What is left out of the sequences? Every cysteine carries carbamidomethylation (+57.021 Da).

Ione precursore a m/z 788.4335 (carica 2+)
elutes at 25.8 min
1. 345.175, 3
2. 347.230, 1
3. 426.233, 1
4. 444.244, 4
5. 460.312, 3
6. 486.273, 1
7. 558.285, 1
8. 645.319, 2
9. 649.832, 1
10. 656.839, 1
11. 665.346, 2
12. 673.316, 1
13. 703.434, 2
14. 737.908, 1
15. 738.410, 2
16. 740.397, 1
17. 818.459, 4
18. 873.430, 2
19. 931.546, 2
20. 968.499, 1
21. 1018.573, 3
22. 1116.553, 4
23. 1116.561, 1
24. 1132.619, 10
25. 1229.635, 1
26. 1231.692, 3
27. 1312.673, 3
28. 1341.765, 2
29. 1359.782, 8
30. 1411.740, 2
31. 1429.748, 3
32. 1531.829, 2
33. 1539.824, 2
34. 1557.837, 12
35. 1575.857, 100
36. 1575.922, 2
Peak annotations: 347.230 [y3], 460.312 [y4], 703.434 [y6], 818.459 [y7], 931.546 [y8], 1018.573 [y9], 1132.619 [y10], 1231.692 [y11], 1359.782 [y12], 737.908 [y13++], 345.175 [b3], 444.244 [b4], 558.285 [b5], 645.319 [b6], 873.430 [b8], 1116.553 [b10], 1229.635 [b11], 1429.748 [b13], 1341.765 [y12-H2O], 426.233 [b4-H2O], 740.397 [b7-H2O], 1312.673 [b12-H2O], 656.839 [b12-H2O++], 1411.740 [b13-H2O], 1575.857 [precursor], 738.410 [y13++ iso1]
Proposed peptide: TDKVNSIDKDLTVK, probability 0.99
Modified residues: none
Calculated mass: 1574.8516 Da
Explained intensity: 87%
Observed mass: 1574.852 Da

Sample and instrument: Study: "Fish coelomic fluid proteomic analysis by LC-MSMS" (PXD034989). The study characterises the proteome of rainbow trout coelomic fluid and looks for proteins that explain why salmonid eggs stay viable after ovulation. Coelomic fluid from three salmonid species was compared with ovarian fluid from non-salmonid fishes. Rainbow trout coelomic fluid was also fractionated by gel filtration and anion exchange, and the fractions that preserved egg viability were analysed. Cleavage enzyme: trypsin. Spectra were acquired on timsTOF Pro.